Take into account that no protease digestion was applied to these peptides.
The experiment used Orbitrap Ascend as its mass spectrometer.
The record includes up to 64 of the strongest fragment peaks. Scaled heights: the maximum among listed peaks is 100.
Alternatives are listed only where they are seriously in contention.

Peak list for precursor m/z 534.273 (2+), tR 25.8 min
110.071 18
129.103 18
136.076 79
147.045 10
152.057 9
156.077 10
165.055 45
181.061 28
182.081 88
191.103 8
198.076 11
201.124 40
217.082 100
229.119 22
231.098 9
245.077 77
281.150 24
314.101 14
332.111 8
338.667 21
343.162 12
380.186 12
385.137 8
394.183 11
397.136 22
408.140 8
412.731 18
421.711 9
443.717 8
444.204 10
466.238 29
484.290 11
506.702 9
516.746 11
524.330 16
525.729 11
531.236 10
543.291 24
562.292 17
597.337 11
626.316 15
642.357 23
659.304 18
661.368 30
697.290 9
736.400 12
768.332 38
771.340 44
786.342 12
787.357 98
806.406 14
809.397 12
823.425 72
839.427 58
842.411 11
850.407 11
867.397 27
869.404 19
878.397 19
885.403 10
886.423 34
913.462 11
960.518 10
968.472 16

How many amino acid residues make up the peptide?
It contains 9 residues.

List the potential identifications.
* VENVKSQTY [confident]

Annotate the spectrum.
182.081 → y1
626.316 → y5
839.427 → y7
968.472 → y8
229.119 → b2
343.162 → b3
201.124 → a2
136.076 → imm(Y)
Likely co-fragmented peptide: DESAKQQVY, 2+, precursor 534.25. Ions: b2 245.077, y2 281.150, b3 332.111, b6 659.304, y6 736.400, b7 787.357, b8 886.423